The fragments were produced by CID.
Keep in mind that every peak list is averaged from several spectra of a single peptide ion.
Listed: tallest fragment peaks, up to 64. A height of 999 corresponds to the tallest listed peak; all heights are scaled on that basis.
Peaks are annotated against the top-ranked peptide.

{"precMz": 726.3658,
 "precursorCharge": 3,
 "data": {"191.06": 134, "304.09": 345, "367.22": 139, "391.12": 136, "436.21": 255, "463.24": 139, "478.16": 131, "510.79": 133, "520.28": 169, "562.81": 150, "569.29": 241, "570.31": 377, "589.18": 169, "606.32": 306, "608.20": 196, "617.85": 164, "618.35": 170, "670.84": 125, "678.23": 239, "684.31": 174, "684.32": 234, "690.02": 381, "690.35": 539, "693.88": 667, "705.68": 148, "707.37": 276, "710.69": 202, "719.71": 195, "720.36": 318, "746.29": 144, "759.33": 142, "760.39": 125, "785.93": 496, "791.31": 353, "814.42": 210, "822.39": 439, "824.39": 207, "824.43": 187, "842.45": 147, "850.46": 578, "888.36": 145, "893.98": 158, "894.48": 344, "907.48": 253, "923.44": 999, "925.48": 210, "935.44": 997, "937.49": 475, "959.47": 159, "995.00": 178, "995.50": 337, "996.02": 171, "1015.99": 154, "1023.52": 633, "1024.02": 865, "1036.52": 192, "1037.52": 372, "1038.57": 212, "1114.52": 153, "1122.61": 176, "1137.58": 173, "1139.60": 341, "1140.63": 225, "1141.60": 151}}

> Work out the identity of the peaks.
935.44 is y9; 693.88 is y13++; 785.93 is y15++; 850.46 is y16++; 893.98 is y17++; 937.49 is y18++; 995.00 is y19++; 1023.52 is y20++; 304.09 is b3; 391.12 is b4; 478.16 is b5; 678.23 is b7; 791.31 is b8; 888.36 is b9; 1114.52 is b11; 1015.99 is b20++; 589.18 is b6-H2O; 720.36 is parent-H2O+++; 995.50 is y19++ isotope; 1024.02 is y20++ isotope

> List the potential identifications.
MGDSSEALPLLKPSASSLMDK - 0.99